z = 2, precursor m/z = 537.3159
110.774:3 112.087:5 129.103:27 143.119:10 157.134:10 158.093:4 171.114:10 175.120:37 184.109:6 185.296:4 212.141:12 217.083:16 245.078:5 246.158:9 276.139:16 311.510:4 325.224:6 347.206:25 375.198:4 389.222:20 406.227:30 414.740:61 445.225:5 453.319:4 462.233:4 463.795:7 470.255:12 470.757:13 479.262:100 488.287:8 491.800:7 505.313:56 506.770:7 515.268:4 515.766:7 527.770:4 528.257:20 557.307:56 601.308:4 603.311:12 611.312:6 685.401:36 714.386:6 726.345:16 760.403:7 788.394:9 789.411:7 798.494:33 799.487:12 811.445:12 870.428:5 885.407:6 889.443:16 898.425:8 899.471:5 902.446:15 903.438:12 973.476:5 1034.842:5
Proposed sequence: M(+15.99)KLKPLGDR
Probability correct: 99%
Modifications: oxidation on M1 | Calculated monoisotopic mass: 1072.6063 Da | Error: +10.2 ppm | Bond coverage: 5 of 8 | Residues the ladder does not order: P5-D8
Assigned peaks: [(112.087, "imm. R-NH3"), (158.093, "y1-NH3"), (175.120, "y1"), (212.141, "b2-CH4SO"), (276.139, "b2"), (325.224, "b3-CH4SO"), (389.222, "b3"), (453.319, "b4-CH4SO"), (463.795, "y8²⁺"), (505.313, "precursor-CH4SO²⁺"), (557.307, "y5"), (685.401, "y6"), (798.494, "y7")]

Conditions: Sample conditions: material: cells; genotype: wild type; treatment: electron donor: methanol; dose: 20 mM; medium: sulfate basal medium with cobalt and vitamin B12; time: mid-exponential phase. The peptides come from proteins digested with trypsin. Acquisition details: instrument Orbitrap Exploris 480, fragmentation HCD.